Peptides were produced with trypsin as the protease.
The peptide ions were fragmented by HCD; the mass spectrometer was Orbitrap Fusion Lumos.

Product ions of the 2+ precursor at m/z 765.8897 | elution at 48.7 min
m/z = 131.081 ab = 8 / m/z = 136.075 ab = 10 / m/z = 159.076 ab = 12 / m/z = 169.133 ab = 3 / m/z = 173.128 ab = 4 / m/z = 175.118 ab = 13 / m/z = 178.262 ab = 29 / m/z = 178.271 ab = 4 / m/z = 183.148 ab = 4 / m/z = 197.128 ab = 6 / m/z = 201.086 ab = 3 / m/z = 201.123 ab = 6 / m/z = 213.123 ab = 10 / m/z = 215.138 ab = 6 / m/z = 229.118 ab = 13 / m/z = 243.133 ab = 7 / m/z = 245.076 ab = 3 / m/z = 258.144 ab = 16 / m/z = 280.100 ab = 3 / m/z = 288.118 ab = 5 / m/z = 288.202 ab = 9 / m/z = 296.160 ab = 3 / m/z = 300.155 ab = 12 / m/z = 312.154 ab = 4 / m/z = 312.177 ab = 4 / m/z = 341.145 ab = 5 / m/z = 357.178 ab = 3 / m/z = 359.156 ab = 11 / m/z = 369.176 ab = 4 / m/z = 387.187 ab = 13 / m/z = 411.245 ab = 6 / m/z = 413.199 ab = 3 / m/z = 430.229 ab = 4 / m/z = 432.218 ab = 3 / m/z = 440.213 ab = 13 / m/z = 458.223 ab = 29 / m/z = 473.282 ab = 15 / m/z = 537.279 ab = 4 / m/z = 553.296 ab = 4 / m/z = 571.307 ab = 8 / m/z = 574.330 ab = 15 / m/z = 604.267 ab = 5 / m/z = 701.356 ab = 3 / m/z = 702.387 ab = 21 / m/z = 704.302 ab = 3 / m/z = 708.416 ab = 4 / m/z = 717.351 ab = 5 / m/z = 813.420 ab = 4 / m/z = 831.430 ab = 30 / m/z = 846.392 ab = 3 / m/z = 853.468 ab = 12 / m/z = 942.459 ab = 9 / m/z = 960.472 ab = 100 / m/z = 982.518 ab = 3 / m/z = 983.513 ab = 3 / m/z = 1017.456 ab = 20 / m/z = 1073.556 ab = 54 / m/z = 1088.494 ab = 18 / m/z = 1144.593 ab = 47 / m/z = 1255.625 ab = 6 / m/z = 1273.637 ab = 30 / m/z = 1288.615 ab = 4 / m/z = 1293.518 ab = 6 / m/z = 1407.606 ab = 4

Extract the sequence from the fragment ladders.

For the precursor at m/z 765.8897 in charge state 2+, the neutral mass is 1529.765 Da.

Reading from the C-terminal end, the y series starts at water plus a proton (19.018):
y1 175.118: +156.100 = R
y2 288.202: +113.084 = L/I
y4 473.282: +185.080 = a gap that fits A + N, or G + Q (order open)
y5 574.330: +101.048 = T
y6 702.387: +128.057 = Q
y7 831.430: +129.043 = E
y8 960.472: +129.042 = E
y9 1073.556: +113.084 = L/I
y10 1144.593: +71.037 = A
y11 1273.637: +129.044 = E
How far from the last y ion to MH+? 257.14 = a gap that fits A + W, or E + K, or R + T (order open)

Beginning at a proton (1.007), read the b ions from the N-terminus:
b2 159.076: +158.069 = a gap that fits A + S, or G + T (order open)
b3 258.144: +99.068 = V
b4 387.187: +129.043 = E
b5 458.223: +71.036 = A
b6 571.307: +113.084 = L/I

That gives {158.069}VEALEEQT{185.080}LR; these steps do not settle the rest. L is written for L/I.

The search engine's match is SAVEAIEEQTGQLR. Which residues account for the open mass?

158.069 = SA (calculated 158.069)
185.080 = GQ (calculated 185.080)
Whole peptide: calculated 1529.769 Da, measured 1529.765.

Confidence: high
Annotated peaks:
mz,ion
175.118,y1 +R
288.202,y2 +L
473.282,y4 +GQ
574.330,y5 +T
702.387,y6 +Q
831.430,y7 +E
960.472,y8 +E
1073.556,y9 +I
537.279,y9²⁺
1144.593,y10 +A
1273.637,y11 +E
159.076,b2 +SA
258.144,b3 +V
387.187,b4 +E
458.223,b5 +A
571.307,b6 +I
813.420,y7-H2O
942.459,y8-H2O
1255.625,y11-H2O
369.176,b4-H2O
440.213,b5-H2O
553.296,b6-H2O
131.081,a2
430.229,a5
201.086,EA internal
201.123,VE-CO internal
215.138,IE-CO internal
229.118,VE internal
243.133,IE internal
300.155,AVE internal
341.145,EQT-H2O internal
359.156,EQT internal